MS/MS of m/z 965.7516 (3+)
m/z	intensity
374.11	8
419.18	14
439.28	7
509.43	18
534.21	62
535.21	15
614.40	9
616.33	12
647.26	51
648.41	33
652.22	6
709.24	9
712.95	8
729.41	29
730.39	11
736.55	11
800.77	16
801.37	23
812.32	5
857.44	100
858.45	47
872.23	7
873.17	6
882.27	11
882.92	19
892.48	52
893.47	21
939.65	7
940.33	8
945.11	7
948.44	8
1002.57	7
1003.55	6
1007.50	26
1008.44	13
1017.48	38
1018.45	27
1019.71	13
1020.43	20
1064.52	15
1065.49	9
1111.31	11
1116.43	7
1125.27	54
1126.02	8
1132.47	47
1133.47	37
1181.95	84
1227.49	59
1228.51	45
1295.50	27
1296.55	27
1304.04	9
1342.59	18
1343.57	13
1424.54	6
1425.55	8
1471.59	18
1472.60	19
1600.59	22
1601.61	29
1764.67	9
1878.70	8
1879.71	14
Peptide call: (+229.16)-EEQLYDGYDEEYDC(+57.02)PILDEDR
Match probability: 99%
Chemical formula: C121[13C]4H180N27[15N]O49S
Calculated mass: 2894.2279 Da
Precursor mass error: +1.7 ppm
Bond coverage: 16 of 20
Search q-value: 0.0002
Protein's organism: Homo sapiens
Neutral mass: 2894.233 Da
Order not fixed by the main ion series: E1-Q3, P15-I16, D20-R21
Identified fragments:
- y7, 857.44
- b17^2, 1181.95
- y4, 534.21
- b8, 1227.49
- b16^2, 1125.27
- b5, 892.48
- y5, 647.26
- y7+i, 858.45
- y9, 1132.47
- b8+i, 1228.51
- y8, 1017.48
- y9+i, 1133.47
- b4, 729.41
- y10+i, 1296.55
- y10, 1295.50
- y8+i, 1018.45
- b6, 1007.50
- b11, 1600.59
- b5+i, 893.47
- b10+i, 1472.60
- b10, 1471.59
- y8^2, 509.43
- b9, 1342.59
- b11^2, 800.77
- b7, 1064.52
- y4+i, 535.21
- y3, 419.18
- b14^2, 1019.71
- b6+i, 1008.44
- b9+i, 1343.57
- b3, 616.33
- b12^2, 882.27
- b10^2, 736.55
- b4+i, 730.39
- b7+i, 1065.49
- b19^2, 1304.04
- b8^2, 614.40
- b13, 1878.70
- y11^2, 712.95
- b13^2, 940.33
- y16^2, 1002.57
- y15^2, 945.11
- y11, 1424.54

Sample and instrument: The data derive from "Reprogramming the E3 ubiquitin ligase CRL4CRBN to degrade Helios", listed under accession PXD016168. In terms of species, the sample is from Homo sapiens. Peptides were generated by digestion with trypsin. The fragmentation method was CID, and the measurements were made on Orbitrap Fusion Lumos. The fragment scans are low resolution (about ±0.5 m/z).